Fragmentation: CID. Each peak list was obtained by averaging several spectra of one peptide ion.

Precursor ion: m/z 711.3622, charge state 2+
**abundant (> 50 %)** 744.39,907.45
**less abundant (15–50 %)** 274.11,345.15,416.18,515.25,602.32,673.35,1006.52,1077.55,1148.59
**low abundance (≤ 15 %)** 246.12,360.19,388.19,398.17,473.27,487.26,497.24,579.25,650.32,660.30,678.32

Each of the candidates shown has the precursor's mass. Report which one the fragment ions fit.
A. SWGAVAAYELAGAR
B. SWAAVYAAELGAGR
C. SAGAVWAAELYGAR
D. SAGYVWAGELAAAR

Option: B; peptide: SWAAVYAAELGAGR.

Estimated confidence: confident
Ions assigned: y4+ (360.19) | y5+ (473.27) | y6+ (602.32) | y7+ (673.35) | y8+ (744.39) | y9+ (907.45) | y10+ (1006.52) | y11+ (1077.55) | y12+ (1148.59) | b2+ (274.11) | b3+ (345.15) | b4+ (416.18) | b5+ (515.25) | b6+ (678.32) | b4-H2O+ (398.17) | b5-H2O+ (497.24) | b6-H2O+ (660.30) | a2+ (246.12) | a4+ (388.19) | a5+ (487.26) | a6+ (650.32)